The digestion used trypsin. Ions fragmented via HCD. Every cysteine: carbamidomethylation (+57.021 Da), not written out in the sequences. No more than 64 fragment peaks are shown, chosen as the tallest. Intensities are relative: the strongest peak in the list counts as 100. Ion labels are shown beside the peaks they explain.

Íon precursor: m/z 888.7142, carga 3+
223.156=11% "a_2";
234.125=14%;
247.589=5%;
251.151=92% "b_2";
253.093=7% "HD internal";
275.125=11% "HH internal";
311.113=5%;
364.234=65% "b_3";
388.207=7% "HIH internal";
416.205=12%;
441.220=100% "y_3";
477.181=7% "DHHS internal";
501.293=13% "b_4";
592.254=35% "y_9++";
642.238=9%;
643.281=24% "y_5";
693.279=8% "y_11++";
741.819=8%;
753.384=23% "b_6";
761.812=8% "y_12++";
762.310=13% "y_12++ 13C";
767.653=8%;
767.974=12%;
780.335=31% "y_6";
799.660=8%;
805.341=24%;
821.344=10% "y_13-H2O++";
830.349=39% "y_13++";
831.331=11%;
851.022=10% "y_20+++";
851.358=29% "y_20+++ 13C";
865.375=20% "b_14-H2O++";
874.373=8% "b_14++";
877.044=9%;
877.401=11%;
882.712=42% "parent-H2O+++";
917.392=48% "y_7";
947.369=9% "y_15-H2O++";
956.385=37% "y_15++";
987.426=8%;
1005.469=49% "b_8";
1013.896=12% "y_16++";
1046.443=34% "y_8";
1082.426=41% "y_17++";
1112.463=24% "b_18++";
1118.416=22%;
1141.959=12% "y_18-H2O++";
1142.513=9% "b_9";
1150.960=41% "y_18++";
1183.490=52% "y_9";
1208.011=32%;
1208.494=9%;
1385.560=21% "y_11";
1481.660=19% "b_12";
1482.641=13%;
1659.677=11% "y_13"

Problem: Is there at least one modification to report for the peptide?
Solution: No, nothing to report.

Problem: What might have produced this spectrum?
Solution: IHIHHDHDHHSDHEHHSDHER
Est. probability: 99%